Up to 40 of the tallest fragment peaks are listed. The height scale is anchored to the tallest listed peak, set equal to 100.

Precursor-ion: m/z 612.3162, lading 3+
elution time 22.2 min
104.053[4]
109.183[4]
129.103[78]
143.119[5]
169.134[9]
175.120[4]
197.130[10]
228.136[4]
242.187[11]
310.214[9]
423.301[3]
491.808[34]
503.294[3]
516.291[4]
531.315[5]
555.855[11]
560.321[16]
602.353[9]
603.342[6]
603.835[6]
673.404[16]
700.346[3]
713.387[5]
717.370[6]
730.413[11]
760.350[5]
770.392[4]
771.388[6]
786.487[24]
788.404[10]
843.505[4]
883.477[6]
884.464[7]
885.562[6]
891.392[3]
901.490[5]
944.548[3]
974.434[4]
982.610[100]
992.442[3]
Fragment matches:
m/z 531.32: y5
m/z 602.35: y6
m/z 730.41: y7
m/z 843.51: y8
m/z 944.55: y9
m/z 760.35: b7
m/z 891.39: b8
m/z 992.44: b9
m/z 129.10: y1-H2O
m/z 713.39: y7-NH3
m/z 974.43: b9-H2O
m/z 104.05: imm M
Proposed peptide: SKQSEAEMTLQAAELAK (0.90)
PTMs: none | Chemical formula: C76H131N21O29S | Theoretical neutral mass: 1833.9142 Da | Error: +6.8 ppm | Explained intensity: 29% | Bond coverage: 6 of 16 | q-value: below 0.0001
Looks chimeric with: IKPVLLGLSQR [z=2] - y1 175.12, b2 242.19, y4 503.29, y5 560.32, y6 673.40, y7 786.49, y8 885.56, y9 982.61

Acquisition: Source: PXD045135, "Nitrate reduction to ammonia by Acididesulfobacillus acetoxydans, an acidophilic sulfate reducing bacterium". The sample material stems from Acididesulfobacillus acetoxydans. Conditions of this sample: strain: DSM 29876; material: cells; medium: anoxic basal medium with glycerol and yeast extract; time: mid-exponential phase; treatment: nitrate as electron acceptor (20 mM nitrate). Digest: trypsin. These are HCD spectra acquired on Orbitrap Exploris 480.